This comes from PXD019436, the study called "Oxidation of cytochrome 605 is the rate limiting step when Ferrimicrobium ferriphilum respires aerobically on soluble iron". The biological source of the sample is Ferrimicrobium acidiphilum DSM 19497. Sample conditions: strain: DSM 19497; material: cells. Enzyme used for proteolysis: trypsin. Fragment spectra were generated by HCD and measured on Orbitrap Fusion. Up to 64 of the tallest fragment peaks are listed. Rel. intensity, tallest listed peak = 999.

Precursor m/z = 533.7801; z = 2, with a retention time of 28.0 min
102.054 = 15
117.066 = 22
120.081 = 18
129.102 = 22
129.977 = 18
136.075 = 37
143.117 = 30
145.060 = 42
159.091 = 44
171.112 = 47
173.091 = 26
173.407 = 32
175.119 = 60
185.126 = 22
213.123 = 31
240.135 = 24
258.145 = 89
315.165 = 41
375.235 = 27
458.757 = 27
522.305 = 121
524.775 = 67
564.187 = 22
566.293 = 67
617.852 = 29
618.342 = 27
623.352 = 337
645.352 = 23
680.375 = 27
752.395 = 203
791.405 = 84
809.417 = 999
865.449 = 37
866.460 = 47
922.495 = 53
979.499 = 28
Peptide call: SGLGETFTVR (high, 99%)
Elemental formula: C46H75N13O16
Theoretical neutral mass: 1065.5455 Da
Precursor error: +0.2 ppm
Cleavages seen: 7 of 9
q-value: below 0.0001
Protein match: Large ribosomal subunit protein bL19 (rplS, A0A0D8FVM7)
Species: Ferrimicrobium acidiphilum
Cleavage: one end was not made by the enzyme
Labelled peaks:
- 175.119: y1
- 375.235: y3
- 522.305: y4
- 623.352: y5
- 752.395: y6
- 809.417: y7
- 922.495: y8
- 145.060: b2
- 258.145: b3
- 315.165: b4
- 791.405: y7-H2O
- 240.135: b3-H2O
- 117.066: a2
- 524.775: precursor-H2O^2
- 143.117: internal GL-CO
- 171.112: internal GL
- 102.054: Imm-E
- 120.081: Imm-F